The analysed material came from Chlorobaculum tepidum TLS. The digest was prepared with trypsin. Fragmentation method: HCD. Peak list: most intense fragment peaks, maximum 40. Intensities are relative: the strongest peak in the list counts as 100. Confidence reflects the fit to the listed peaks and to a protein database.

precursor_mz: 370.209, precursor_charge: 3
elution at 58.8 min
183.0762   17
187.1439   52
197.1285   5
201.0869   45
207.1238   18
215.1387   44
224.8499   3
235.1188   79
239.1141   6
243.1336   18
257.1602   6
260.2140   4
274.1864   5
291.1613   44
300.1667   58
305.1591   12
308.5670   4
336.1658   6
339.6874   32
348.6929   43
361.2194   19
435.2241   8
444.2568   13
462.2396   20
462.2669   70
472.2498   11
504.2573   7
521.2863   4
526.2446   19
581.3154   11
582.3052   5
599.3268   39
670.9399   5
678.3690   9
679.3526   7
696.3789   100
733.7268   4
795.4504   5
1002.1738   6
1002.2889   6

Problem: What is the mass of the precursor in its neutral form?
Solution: The neutral mass is 1107.605 Da, from (m/z − 1.00728) × 3.

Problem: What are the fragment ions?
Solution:
* 183.08 = internal EA-H2O
* 197.13 = internal VP
* 201.09 = internal EA
* 207.12 = internal PH-CO
* 215.14 = a2
* 235.12 = internal PH
* 239.11 = internal HT
* 243.13 = b2
* 257.16 = y2-NH3
* 274.19 = y2
* 291.16 = y5-H2O^2
* 300.17 = y5^2
* 336.17 = internal PHT
* 339.69 = y6-H2O^2
* 348.69 = y6^2
* 361.22 = y3
* 444.26 = y4-H2O
* 462.27 = y4
* 581.32 = y5-H2O
* 582.31 = y5-NH3
* 599.33 = y5
* 678.37 = y6-H2O
* 679.35 = y6-NH3
* 696.38 = y6
* 795.45 = y7

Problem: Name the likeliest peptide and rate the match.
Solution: LEAVPHTSVR, 0.99

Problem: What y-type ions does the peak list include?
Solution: y2, y3, y4, y5, y6 and y7.

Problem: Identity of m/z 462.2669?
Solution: The ion y4 gives the peak at m/z 462.2669; it corresponds to the last 4 residues (TSVR), charge 1+.